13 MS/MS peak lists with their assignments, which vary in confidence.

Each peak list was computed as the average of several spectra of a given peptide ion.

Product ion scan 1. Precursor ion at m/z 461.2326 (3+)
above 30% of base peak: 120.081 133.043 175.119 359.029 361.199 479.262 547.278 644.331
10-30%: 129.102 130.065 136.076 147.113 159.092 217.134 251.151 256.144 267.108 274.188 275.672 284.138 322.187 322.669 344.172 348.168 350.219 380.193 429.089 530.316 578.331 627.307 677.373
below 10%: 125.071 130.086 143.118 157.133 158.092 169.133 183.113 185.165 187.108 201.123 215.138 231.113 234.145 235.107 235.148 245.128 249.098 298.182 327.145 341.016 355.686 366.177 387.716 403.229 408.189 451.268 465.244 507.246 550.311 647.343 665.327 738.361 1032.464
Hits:
#1 VLHEVC(+57.02)PWWR (secure, 99%)
Elemental formula: C65H92N18O14S
Matched intensity: 60%
Bonds covered: 7 of 9
Peak identities:
| m/z | ion |
|---|---|
| 175.119 | y1 |
| 361.199 | y2 |
| 547.278 | y3 |
| 644.331 | y4 |
| 322.669 | y4^2+ |
| 1032.464 | y7 |
| 350.219 | b3 |
| 479.262 | b4 |
| 578.331 | b5 |
| 738.361 | b6 |
| 158.092 | y1-NH3 |
| 344.172 | y2-NH3 |
| 627.307 | y4-NH3 |
| 185.165 | a2 |
| 451.268 | a4 |
| 249.098 | internal HE-H2O |
| 251.151 | internal LH |
| 256.144 | internal PW-CO |
| 267.108 | internal HE |
| 284.138 | internal PW |
| 348.168 | internal HEV-H2O |
| 366.177 | internal HEV |
| 380.193 | internal LHE |
| 133.043 | immonium C(cam) |
| 159.092 | immonium W |

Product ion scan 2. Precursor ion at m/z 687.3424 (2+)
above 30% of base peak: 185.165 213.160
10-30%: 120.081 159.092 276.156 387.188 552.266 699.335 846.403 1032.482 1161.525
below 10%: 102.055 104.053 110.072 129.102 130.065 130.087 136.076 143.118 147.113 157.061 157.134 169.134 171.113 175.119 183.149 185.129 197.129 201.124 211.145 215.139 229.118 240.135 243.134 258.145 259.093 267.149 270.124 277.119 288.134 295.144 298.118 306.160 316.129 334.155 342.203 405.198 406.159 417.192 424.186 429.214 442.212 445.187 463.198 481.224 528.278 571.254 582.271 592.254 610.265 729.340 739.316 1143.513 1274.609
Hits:
#1 VIEWFFFEEK (secure, 99%)
Elemental formula: C70H92N12O17
Matched intensity: 87%
Bonds covered: 9 of 9
Peak identities:
| m/z | ion |
|---|---|
| 147.113 | y1 |
| 276.156 | y2 |
| 405.198 | y3 |
| 552.266 | y4 |
| 699.335 | y5 |
| 846.403 | y6 |
| 1032.482 | y7 |
| 1161.525 | y8 |
| 1274.609 | y9 |
| 213.160 | b2 |
| 342.203 | b3 |
| 528.278 | b4 |
| 129.102 | y1-H2O |
| 130.087 | y1-NH3 |
| 258.145 | y2-H2O |
| 387.188 | y3-H2O |
| 1143.513 | y8-H2O |
| 185.165 | a2 |
| 215.139 | internal IE-CO |
| 243.134 | internal IE |
| 259.093 | internal EE |
| 267.149 | internal FF-CO |
| 277.119 | internal FE |
| 288.134 | internal EW-CO |
| 295.144 | internal FF |
| 298.118 | internal EW-H2O |
| 306.160 | internal WF-CO |
| 316.129 | internal EW |
| 334.155 | internal WF |
| 406.159 | internal FEE |
| 424.186 | internal FFE |
| 429.214 | internal IEW |
| 442.212 | internal FFF |
| 445.187 | internal EWF-H2O |
| 463.198 | internal EWF |
| 481.224 | internal WFF |
| 571.254 | internal FFFE |
| 610.265 | internal EWFF |
| 102.055 | immonium E |
| 120.081 | immonium F |
| 159.092 | immonium W |

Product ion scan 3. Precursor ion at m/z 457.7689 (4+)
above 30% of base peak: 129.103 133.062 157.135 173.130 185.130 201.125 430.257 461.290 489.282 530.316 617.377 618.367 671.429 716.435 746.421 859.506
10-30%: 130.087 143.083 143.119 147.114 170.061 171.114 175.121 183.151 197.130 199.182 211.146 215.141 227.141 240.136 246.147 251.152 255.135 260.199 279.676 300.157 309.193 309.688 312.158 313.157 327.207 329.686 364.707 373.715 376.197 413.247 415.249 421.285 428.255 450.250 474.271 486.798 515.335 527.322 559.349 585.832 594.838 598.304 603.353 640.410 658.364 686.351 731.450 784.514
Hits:
#1 VKGIELESLLEKLNSR (secure, 99%)
Elemental formula: C80H142N22O26
Matched intensity: 38%
Bonds covered: 10 of 15
Peak identities:
| m/z | ion |
|---|---|
| 175.121 | y1 |
| 376.197 | y3 |
| 489.282 | y4 |
| 617.377 | y5 |
| 309.193 | y5^2+ |
| 746.421 | y6 |
| 373.715 | y6^2+ |
| 859.506 | y7 |
| 430.257 | y7^2+ |
| 486.798 | y8^2+ |
| 530.316 | y9^2+ |
| 594.838 | y10^2+ |
| 527.322 | b5 |
| 640.410 | b6 |
| 364.707 | y6-H2O^2+ |
| 585.832 | y10-H2O^2+ |
| 211.146 | b2-NH3 |
| 300.157 | internal GIE |
| 413.247 | internal GIEL |
| 428.255 | internal KGIE |

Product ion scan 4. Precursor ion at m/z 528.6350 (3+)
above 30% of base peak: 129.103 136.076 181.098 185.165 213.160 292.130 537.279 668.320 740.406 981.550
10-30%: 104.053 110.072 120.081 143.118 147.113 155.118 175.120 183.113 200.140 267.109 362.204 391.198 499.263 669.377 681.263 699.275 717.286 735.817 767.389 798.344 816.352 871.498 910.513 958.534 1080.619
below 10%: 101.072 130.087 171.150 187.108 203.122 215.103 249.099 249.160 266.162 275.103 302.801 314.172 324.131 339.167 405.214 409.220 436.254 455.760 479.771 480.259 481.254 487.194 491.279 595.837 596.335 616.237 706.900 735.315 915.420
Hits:
#1 VLYQVAGIAGIHSQK (secure, 99%)
Elemental formula: C72H118N20O20
Matched intensity: 49%
Bonds covered: 8 of 14
Peak identities:
| m/z | ion |
|---|---|
| 147.113 | y1 |
| 362.204 | y3 |
| 499.263 | y4 |
| 740.406 | y7 |
| 910.513 | y9 |
| 455.760 | y9^2+ |
| 981.550 | y10 |
| 491.279 | y10^2+ |
| 1080.619 | y11 |
| 213.160 | b2 |
| 129.103 | y1-H2O |
| 130.087 | y1-NH3 |
| 481.254 | y4-H2O |
| 595.837 | y12-H2O^2+ |
| 596.335 | y12-NH3^2+ |
| 185.165 | a2 |
| 292.130 | internal YQ |
| 391.198 | internal YQV |
| 405.214 | internal LYQ |
| 101.072 | immonium Q |
| 110.072 | immonium H |
| 136.076 | immonium Y |

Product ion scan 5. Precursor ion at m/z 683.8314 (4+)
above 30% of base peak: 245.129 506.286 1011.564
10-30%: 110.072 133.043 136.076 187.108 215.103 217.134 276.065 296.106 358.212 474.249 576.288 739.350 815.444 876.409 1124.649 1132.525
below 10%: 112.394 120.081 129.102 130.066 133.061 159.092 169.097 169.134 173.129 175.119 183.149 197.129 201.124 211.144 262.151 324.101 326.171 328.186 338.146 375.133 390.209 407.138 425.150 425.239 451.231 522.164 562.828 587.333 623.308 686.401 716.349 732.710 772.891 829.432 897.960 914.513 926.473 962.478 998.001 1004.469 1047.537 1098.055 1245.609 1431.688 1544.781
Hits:
#1 VDC(+57.02)YTVAEHLLWLQQHYWQSR (secure, 99%)
Elemental formula: C125H178N34O34S
Matched intensity: 37%
Bonds covered: 19 of 20
Peak identities:
| m/z | ion |
|---|---|
| 175.119 | y1 |
| 262.151 | y2 |
| 390.209 | y3 |
| 576.288 | y4 |
| 739.350 | y5 |
| 876.409 | y6 |
| 1004.469 | y7 |
| 1132.525 | y8 |
| 1245.609 | y9 |
| 623.308 | y9^2+ |
| 1431.688 | y10 |
| 716.349 | y10^2+ |
| 1544.781 | y11 |
| 772.891 | y11^2+ |
| 829.432 | y12^2+ |
| 897.960 | y13^2+ |
| 962.478 | y14^2+ |
| 998.001 | y15^2+ |
| 1047.537 | y16^2+ |
| 1098.055 | y17^2+ |
| 215.103 | b2 |
| 375.133 | b3 |
| 187.108 | a2 |
| 338.146 | internal AEH |
| 407.138 | internal C(+57.02)YT-H2O |
| 425.150 | internal C(+57.02)YT |
| 451.231 | internal AEHL |
| 110.072 | immonium H |
| 133.043 | immonium C(cam) |
| 136.076 | immonium Y |
| 159.092 | immonium W |

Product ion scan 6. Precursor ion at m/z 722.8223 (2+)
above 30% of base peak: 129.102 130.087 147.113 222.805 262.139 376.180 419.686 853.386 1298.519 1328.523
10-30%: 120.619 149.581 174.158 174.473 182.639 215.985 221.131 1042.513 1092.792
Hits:
#1 VMRESYSSENDK (probable, 90%)
Elemental formula: C58H93N17O24S
Matched intensity: 55%
Bonds covered: 4 of 11
Peak identities:
| m/z | ion |
|---|---|
| 147.113 | y1 |
| 262.139 | y2 |
| 376.180 | y3 |
| 853.386 | b7 |
| 1298.519 | b11 |
| 129.102 | y1-H2O |
| 130.087 | y1-NH3 |

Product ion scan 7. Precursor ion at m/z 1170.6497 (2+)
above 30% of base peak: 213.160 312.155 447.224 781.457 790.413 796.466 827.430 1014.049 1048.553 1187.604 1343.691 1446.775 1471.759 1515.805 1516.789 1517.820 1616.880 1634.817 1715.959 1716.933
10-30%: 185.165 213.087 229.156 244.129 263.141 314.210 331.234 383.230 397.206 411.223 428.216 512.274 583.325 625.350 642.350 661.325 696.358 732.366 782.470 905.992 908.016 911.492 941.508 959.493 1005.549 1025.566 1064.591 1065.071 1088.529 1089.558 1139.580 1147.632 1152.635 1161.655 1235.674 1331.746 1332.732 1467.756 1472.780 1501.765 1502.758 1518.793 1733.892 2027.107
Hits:
#1 VLTPDVVGIDALVHDHQTVLAK (secure, 99%)
Elemental formula: C105H174N28O32
Matched intensity: 40%
Bonds covered: 13 of 21
Peak identities:
| m/z | ion |
|---|---|
| 331.234 | y3 |
| 796.466 | y7 |
| 911.492 | y8 |
| 1048.553 | y9 |
| 1147.632 | y10 |
| 1331.746 | y12 |
| 1446.775 | y13 |
| 1616.880 | y15 |
| 1715.959 | y16 |
| 908.016 | y17^2+ |
| 2027.107 | y19 |
| 1014.049 | y19^2+ |
| 1064.591 | y20^2+ |
| 213.160 | b2 |
| 314.210 | b3 |
| 625.350 | b6 |
| 781.457 | b8 |
| 1005.549 | b19^2+ |
| 185.165 | a2 |
| 1161.655 | parent-H2O^2+ |
| 312.155 | internal PDV |
| 411.223 | internal PDVV |
| 782.470 | b8 isotope |
| 1332.732 | y12 isotope |

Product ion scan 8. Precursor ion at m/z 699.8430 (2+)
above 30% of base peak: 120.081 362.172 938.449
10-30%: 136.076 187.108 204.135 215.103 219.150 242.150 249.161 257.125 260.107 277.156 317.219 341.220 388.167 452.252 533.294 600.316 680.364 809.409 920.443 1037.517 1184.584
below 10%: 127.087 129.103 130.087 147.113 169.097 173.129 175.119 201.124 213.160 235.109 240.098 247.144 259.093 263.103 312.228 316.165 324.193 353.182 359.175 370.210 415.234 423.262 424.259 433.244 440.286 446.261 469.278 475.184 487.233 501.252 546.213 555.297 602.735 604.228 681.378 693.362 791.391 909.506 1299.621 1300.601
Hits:
#1 VDFVEEFSELGK (secure, 99%)
Elemental formula: C64H95N13O22
Matched intensity: 62%
Bonds covered: 11 of 11
Peak identities:
| m/z | ion |
|---|---|
| 147.113 | y1 |
| 204.135 | y2 |
| 317.219 | y3 |
| 446.261 | y4 |
| 533.294 | y5 |
| 680.364 | y6 |
| 809.409 | y7 |
| 938.449 | y8 |
| 1037.517 | y9 |
| 1184.584 | y10 |
| 1299.621 | y11 |
| 215.103 | b2 |
| 362.172 | b3 |
| 129.103 | y1-H2O |
| 130.087 | y1-NH3 |
| 791.391 | y7-H2O |
| 920.443 | y8-H2O |
| 187.108 | a2 |
| 219.150 | internal FV-CO |
| 235.109 | internal FS |
| 247.144 | internal FV |
| 259.093 | internal EE |
| 263.103 | internal DF |
| 120.081 | immonium F |
| 681.378 | y6 isotope |

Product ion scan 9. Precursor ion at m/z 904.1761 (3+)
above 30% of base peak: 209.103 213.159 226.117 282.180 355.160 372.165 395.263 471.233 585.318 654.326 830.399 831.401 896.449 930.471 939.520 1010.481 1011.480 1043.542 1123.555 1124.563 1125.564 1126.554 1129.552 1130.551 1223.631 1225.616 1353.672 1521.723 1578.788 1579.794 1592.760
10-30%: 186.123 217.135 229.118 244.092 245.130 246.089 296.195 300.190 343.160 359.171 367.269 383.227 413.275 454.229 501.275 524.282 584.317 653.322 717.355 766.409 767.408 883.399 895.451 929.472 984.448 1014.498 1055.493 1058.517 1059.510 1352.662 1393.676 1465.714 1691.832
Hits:
#1 VLSLLVPALLVAGAANAAEVYNKDGNK (probable, 90%)
Elemental formula: C122H204N32O37
Matched intensity: 18%
Bonds covered: 8 of 26
Peak identities:
| m/z | ion |
|---|---|
| 1393.676 | y13 |
| 1521.723 | y15 |
| 1592.760 | y16 |
| 1691.832 | y17 |
| 1043.542 | y21^2+ |
| 213.159 | b2 |
| 300.190 | b3 |
| 413.275 | b4 |
| 282.180 | b3-H2O |
| 395.263 | b4-H2O |

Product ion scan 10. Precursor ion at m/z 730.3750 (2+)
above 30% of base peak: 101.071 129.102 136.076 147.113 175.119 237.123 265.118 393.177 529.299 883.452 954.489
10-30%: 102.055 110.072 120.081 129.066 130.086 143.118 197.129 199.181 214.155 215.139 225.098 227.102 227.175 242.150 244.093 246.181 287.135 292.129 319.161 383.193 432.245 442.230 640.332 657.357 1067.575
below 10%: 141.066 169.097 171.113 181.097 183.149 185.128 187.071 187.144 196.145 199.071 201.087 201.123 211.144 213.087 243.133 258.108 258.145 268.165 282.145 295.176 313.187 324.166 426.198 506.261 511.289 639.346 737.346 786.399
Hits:
#1 TYQIAPEQPLGDK (secure, 99%)
Elemental formula: C65H102N16O22
Matched intensity: 75%
Bonds covered: 10 of 12
Peak identities:
| m/z | ion |
|---|---|
| 147.113 | y1 |
| 319.161 | y3 |
| 432.245 | y4 |
| 529.299 | y5 |
| 657.357 | y6 |
| 786.399 | y7 |
| 883.452 | y8 |
| 442.230 | y8^2+ |
| 954.489 | y9 |
| 1067.575 | y10 |
| 265.118 | b2 |
| 393.177 | b3 |
| 506.261 | b4 |
| 129.102 | y1-H2O |
| 130.086 | y1-NH3 |
| 511.289 | y5-H2O |
| 639.346 | y6-H2O |
| 640.332 | y6-NH3 |
| 237.123 | a2 |
| 143.118 | internal LG-CO |
| 169.097 | internal AP |
| 171.113 | internal LG |
| 183.149 | internal PL-CO |
| 185.128 | internal IA |
| 211.144 | internal PL |
| 214.155 | internal QI-CO |
| 227.102 | internal PE |
| 242.150 | internal QI |
| 258.108 | internal EQ |
| 268.165 | internal PLG |
| 292.129 | internal YQ |
| 313.187 | internal QIA |
| 383.193 | internal PLGD |
| 426.198 | internal APEQ |
| 101.071 | immonium Q |
| 102.055 | immonium E |
| 136.076 | immonium Y |

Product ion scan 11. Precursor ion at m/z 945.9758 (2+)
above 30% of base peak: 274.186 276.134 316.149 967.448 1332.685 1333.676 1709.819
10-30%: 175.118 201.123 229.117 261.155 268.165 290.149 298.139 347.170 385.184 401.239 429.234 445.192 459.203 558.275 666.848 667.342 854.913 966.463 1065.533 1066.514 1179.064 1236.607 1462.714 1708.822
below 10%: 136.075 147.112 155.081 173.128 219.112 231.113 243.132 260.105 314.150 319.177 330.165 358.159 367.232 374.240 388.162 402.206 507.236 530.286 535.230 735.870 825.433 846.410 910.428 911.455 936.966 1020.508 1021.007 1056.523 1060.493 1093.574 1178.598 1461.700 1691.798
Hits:
#1 VTDIEPGLVGGTEFSN(+0.98)VR (secure, 99%)
Elemental formula: C82H131N21O30
Matched intensity: 50%
Bonds covered: 9 of 17
Peak identities:
| m/z | ion |
|---|---|
| 175.118 | y1 |
| 274.186 | y2 |
| 910.428 | y8 |
| 967.448 | y9 |
| 1066.514 | y10 |
| 1333.676 | y13 |
| 667.342 | y13^2+ |
| 1462.714 | y14 |
| 201.123 | b2 |
| 316.149 | b3 |
| 429.234 | b4 |
| 558.275 | b5 |
| 825.433 | b8 |
| 298.139 | b3-H2O |
| 173.128 | a2 |
| 401.239 | a4 |
| 530.286 | a5 |
| 936.966 | parent-H2O^2+ |
| 155.081 | internal PG |
| 229.117 | internal DI |
| 243.132 | internal IE |
| 268.165 | internal PGL |
| 330.165 | internal TDI |
| 358.159 | internal DIE |
| 367.232 | internal PGLV |
| 459.203 | internal TDIE |

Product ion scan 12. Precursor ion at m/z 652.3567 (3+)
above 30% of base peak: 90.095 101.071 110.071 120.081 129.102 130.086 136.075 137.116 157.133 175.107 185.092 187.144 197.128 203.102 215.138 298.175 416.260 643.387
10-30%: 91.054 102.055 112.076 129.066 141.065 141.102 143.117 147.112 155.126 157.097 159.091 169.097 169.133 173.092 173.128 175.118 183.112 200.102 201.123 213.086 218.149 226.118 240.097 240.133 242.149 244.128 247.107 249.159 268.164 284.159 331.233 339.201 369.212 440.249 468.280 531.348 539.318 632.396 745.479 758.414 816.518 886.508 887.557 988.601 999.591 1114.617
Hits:
#1 VNQELEKDLKDNIALGR (probable, 90%)
Elemental formula: C83H143N25O29
Matched intensity: 13%
Bonds covered: 7 of 16
Peak identities:
| m/z | ion |
|---|---|
| 175.118 | y1 |
| 416.260 | y4 |
| 643.387 | y6 |
| 758.414 | y7 |
| 886.508 | y8 |
| 999.591 | y9 |
| 1114.617 | y10 |
| 101.071 | immonium Q |
| 102.055 | immonium E |

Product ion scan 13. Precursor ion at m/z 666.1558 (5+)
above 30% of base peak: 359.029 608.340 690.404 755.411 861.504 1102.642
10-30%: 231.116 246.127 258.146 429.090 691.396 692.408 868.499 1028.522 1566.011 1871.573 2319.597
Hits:
#1 VRPHSIHALMGEN(+0.98)GAGKSTLLKC(+57.02)LFGIYQK (uncertain, 60%)
Peak identities:
| m/z | ion |
|---|---|
| 608.340 | y5 |
| 755.411 | y6 |
| 868.499 | y7 |
| 1028.522 | y8 |
| 690.404 | b6 |
| 258.146 | y2-NH3 |
| 691.396 | b6 isotope |
| 692.408 | b6 2nd isotope |

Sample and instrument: Sample origin: Escherichia coli. Peptides were fragmented with HCD.